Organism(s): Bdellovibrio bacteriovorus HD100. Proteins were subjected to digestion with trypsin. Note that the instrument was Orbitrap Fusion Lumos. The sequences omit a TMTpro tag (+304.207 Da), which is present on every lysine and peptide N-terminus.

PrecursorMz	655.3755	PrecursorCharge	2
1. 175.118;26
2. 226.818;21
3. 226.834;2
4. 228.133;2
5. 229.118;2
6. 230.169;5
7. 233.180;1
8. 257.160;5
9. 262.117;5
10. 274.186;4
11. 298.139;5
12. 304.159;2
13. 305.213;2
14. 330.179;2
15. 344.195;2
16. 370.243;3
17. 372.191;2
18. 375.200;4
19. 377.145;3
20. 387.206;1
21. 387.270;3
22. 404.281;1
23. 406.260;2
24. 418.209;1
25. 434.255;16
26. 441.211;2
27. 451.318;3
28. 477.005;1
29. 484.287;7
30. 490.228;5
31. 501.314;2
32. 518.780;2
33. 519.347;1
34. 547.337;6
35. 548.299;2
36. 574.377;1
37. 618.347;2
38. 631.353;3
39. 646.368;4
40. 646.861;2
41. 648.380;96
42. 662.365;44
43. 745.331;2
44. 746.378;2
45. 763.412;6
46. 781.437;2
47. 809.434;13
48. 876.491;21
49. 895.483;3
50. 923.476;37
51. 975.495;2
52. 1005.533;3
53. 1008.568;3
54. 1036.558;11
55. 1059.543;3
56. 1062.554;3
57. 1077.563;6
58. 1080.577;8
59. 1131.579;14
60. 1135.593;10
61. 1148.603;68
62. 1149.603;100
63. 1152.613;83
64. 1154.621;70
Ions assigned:
y1: 175.118
y2: 274.186
y3: 387.270
y4: 501.314
y5: 648.380
y6: 763.412
y7: 876.491
b1: 434.255
b2: 547.337
b3: 662.365
b4: 809.434
b5: 923.476
b6: 1036.558
y2-NH3: 257.160
y3-NH3: 370.243
y4-NH3: 484.287
y5-NH3: 631.353
y6-NH3: 746.378
a1: 406.260
a2: 519.347
a4: 781.437
a5: 895.483
a6: 1008.568
precursor-H2O²⁺: 646.368
precursor-NH3²⁺: 646.861
internal NL: 228.133
internal ID: 229.118
internal FN: 262.117
internal FNL: 375.200
internal DFN: 377.145
internal IDFN: 490.228
cleaved tag: 305.213
Suggested sequence: EIDFNLVR, very high
Formula: C53[13C]7H97N13[15N]2O17
Theoretical neutral mass: 1308.7362 Da
Mass error: +0.2 ppm
Explained intensity: 45%
Cleavages seen: 7 of 7
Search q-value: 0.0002